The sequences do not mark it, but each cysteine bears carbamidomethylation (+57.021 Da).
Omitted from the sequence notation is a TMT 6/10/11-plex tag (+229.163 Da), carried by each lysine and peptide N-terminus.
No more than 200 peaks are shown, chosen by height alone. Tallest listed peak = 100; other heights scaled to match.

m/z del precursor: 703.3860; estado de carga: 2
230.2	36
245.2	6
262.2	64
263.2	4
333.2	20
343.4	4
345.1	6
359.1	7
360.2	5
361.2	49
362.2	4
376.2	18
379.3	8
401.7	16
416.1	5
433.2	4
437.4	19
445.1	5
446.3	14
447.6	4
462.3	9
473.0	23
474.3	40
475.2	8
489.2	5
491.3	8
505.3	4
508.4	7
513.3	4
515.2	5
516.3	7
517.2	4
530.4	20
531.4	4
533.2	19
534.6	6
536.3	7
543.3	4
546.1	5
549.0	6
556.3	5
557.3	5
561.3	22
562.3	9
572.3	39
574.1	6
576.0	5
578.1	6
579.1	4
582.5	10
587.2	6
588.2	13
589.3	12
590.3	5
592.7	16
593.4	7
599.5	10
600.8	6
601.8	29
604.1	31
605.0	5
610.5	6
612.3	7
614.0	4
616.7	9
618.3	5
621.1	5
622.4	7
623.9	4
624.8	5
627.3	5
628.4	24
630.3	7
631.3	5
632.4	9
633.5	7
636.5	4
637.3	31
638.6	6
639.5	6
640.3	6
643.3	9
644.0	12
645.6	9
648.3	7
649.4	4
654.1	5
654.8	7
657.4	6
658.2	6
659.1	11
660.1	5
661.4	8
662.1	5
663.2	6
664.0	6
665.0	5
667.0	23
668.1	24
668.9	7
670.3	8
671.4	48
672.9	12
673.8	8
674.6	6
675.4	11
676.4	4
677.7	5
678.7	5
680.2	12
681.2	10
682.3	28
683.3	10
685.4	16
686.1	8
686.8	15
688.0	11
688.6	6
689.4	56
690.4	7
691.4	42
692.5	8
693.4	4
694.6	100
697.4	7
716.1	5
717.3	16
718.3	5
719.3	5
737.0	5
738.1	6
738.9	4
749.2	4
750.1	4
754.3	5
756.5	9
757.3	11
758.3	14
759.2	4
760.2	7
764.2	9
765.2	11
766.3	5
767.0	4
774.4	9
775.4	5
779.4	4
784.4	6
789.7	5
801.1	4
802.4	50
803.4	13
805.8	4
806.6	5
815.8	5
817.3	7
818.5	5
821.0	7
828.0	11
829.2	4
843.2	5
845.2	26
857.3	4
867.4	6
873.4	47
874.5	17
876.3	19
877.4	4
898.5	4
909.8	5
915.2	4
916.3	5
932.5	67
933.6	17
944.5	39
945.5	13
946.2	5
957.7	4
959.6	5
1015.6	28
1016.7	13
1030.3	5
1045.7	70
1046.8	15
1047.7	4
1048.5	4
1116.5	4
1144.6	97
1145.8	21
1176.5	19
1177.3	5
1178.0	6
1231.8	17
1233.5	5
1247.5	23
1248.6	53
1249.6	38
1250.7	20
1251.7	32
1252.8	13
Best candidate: MLSQLAAAESR 0.99
Molecular formula: C56[13C]4H105N16[15N]O19S
Monoisotopic mass: 1404.7598 Da
Error: -1.7 ppm
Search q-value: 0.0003
Protein match: CTTNBP2 N-terminal-like protein (CTTNBP2NL, Q9P2B4)
Protein positions: 97-107
Observed mass: 1404.757 Da
Residues the ladder does not order: S10-R11
Peak labels: 694.6: p-H2O++ | 1144.6: b9 | 1045.7: y10 | 932.5: y9 | 262.2: y2 | 689.4: b4 | 802.4: b5 | 361.2: b1 | 671.4: b4-H2O | 873.4: b6 | 474.3: b2 | 944.5: b7 | 604.1: y6 | 1015.6: b8 | 561.3: b3 | 1145.8: b9 isotope | 333.2: a1 | 533.2: y5 | 874.5: b6 isotope | 933.6: y9 isotope | 717.3: y7 | 1046.8: y10 isotope | 446.3: a2 | 1016.7: b8 isotope | 945.5: b7 isotope | 803.4: b5 isotope | 462.3: y4 | 562.3: b3 isotope | 661.4: a4 | 475.2: b2 isotope | 690.4: b4 isotope | 516.3: y5-NH3 | 245.2: y2-NH3 | 605.0: y6 isotope | 445.1: y4-NH3 | 718.3: y7 isotope | 362.2: b1 isotope | 543.3: b3-H2O

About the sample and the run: Sampled organism(s): Homo sapiens. Recorded for this sample: material: cells (streptavidin-enriched proximity-labeled proteins); genotype: doxycycline-inducible AT1R-APEX overexpression; extract: biotin-streptavidin enrichment; method: TMT multiplexed labeling, Orbitrap. The sample was digested using trypsin. Which fragmentation method? CID. Expect fragment mass errors of up to 0.5 m/z.